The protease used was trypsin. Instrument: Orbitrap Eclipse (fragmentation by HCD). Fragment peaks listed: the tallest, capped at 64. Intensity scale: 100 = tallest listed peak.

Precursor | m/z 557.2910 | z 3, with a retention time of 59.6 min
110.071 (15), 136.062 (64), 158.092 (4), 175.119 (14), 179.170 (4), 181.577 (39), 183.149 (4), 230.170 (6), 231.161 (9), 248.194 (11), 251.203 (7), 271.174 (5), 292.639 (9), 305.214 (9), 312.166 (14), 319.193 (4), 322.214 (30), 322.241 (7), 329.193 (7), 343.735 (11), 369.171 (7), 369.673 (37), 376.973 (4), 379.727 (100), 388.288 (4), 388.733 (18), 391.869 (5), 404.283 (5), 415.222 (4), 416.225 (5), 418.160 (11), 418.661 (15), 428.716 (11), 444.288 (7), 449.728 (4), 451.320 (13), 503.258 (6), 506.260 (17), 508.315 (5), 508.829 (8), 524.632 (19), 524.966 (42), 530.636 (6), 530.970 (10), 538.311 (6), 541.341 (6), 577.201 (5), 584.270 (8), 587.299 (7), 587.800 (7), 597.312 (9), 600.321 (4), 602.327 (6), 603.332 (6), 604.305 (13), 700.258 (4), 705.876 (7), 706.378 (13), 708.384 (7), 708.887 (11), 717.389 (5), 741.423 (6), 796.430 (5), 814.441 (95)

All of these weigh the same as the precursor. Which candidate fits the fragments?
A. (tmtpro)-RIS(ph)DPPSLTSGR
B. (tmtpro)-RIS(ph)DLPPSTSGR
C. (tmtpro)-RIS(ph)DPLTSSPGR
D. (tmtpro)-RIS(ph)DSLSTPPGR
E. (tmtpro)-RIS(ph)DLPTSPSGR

Option: C; peptide: (tmtpro)-RIS(ph)DPLTSSPGR. Compare the matched b and y ions: 5 for A, 5 for B, 9 for C, 5 for D and 7 for E.

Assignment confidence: very high
Peak labels:
158.092,y(1)-NH3
175.119,y(1)
231.161,b(1)++
305.214,cleaved tag
312.166,y(3)-NH3
322.214,b(3)-H3PO4++
329.193,y(3)
379.727,b(4)-H3PO4++
416.225,y(4)
428.716,b(4)++
503.258,y(5)
524.632,parent-H3PO4+++
604.305,y(6)
717.389,y(7)
796.430,y(8)-H2O
814.441,y(8)